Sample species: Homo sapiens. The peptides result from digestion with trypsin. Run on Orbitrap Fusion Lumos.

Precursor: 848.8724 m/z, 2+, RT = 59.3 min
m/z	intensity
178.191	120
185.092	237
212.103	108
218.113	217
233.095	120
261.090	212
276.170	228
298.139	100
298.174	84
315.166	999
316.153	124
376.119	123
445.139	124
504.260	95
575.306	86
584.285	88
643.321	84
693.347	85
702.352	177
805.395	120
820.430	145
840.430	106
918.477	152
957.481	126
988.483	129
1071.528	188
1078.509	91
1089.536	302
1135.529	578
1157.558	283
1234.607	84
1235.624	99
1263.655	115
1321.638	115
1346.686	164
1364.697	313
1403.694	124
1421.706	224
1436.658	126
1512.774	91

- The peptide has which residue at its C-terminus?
  Lysine, written K.

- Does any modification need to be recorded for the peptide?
  Yes, it bears carbamidomethylation on C7.

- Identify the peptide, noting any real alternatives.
  1. MEDSVGC[Carbamidomethyl]LETAEEVK (0.99)

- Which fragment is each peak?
  233.10 (a2); 261.09 (b2); 376.12 (b3); 445.14 (b4-18); 504.26 (y4); 575.31 (y5); 805.40 (y7); 918.48 (y8); 1078.51 (y9); 1135.53 (y10); 1234.61 (y11); 1321.64 (y12); 1436.66 (y13)

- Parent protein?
  Myosin-9 (MYH9, P35579), residues 1373 to 1387.

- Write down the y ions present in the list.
  y4, y5, y7, y8, y9, y10, y11, y12 and y13.

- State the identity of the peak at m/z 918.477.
  m/z 918.477 is identified as y8, representing the last 8 residues (LETAEEVK), charge 1+.